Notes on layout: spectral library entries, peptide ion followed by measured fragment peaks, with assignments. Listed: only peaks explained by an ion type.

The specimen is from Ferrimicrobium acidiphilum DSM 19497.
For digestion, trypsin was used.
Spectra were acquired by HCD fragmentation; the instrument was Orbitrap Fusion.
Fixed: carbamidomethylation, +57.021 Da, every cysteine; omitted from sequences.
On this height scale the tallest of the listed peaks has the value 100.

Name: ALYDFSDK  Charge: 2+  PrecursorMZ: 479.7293
MZ=774.3301|INT=100 "y6"
MZ=157.1336|INT=78 "a2"
MZ=496.2408|INT=35 "y4"
MZ=611.2674|INT=33 "y5"
MZ=136.0757|INT=22 "imm(Y)"
MZ=349.1720|INT=19 "y3"
MZ=185.1286|INT=17 "b2"
MZ=262.1401|INT=12 "y2"
MZ=279.0983|INT=8 "int. YD"
MZ=887.4126|INT=8 "y7"
MZ=147.1129|INT=5 "y1"
MZ=120.0809|INT=5 "imm(F)"
MZ=756.3185|INT=4 "y6-H2O"
MZ=129.1023|INT=4 "y1-H2O"
MZ=426.1654|INT=4 "int. YDF"
MZ=350.1343|INT=4 "int. DFS"
MZ=235.1077|INT=3 "int. FS"
MZ=263.1028|INT=3 "int. DF"
MZ=251.1037|INT=3 "int. YD-CO"
MZ=130.0866|INT=2 "y1-NH3"
MZ=332.1225|INT=2 "int. DFS-H2O"
MZ=331.1611|INT=2 "y3-H2O"
MZ=387.6716|INT=2 "y6++"
MZ=593.2582|INT=2 "y5-H2O"
MZ=465.1639|INT=2 "int. DFSD"
MZ=244.1299|INT=2 "y2-H2O"
MZ=513.1986|INT=1 "int. YDFS"
Confidence: 0.99

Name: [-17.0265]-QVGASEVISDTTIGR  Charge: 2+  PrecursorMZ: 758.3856
MZ=862.4650|INT=100 "y8"
MZ=749.3802|INT=84 "y7"
MZ=961.5327|INT=55 "y9"
MZ=339.1665|INT=41 "b4"
MZ=537.2320|INT=33 "b6-H2O"
MZ=1177.6073|INT=26 "y11"
MZ=1090.5760|INT=24 "y10"
MZ=654.3112|INT=21 "b7"
MZ=555.2426|INT=21 "b6"
MZ=311.1713|INT=17 "a4"
MZ=426.1989|INT=17 "b5"
MZ=232.1405|INT=16 "y2"
MZ=662.3482|INT=16 "y6"
MZ=547.3215|INT=15 "y5"
MZ=408.1877|INT=13 "b5-H2O"
MZ=268.1295|INT=8 "b3"
MZ=316.1504|INT=8 "int. SEV"
MZ=217.0816|INT=8 "int. SE"
MZ=446.2734|INT=6 "y4"
MZ=175.1186|INT=6 "y1"
MZ=767.3972|INT=6 "b8"
MZ=199.0709|INT=6 "int. SE-H2O"
Confidence: 0.99

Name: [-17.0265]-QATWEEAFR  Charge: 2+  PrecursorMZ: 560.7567
MZ=651.3101|INT=100 "y5"
MZ=522.2680|INT=54 "y4"
MZ=159.0911|INT=36 "imm(W)"
MZ=393.2245|INT=25 "y3"
MZ=837.3901|INT=23 "y6"
MZ=442.2072|INT=16 "a4"
MZ=633.3005|INT=15 "y5-H2O"
MZ=452.1925|INT=15 "b4-H2O"
MZ=410.6838|INT=13 "y6-NH3++"
MZ=322.1876|INT=13 "y2"
MZ=288.1334|INT=12 "int. TW"
MZ=260.1395|INT=10 "int. TW-CO"
MZ=175.1187|INT=9 "y1"
MZ=470.2048|INT=9 "b4"
MZ=316.1295|INT=7 "int. WE"
MZ=504.2574|INT=6 "y4-H2O"
MZ=284.1227|INT=4 "b3"
MZ=120.0800|INT=3 "imm(F)"
Confidence: 0.99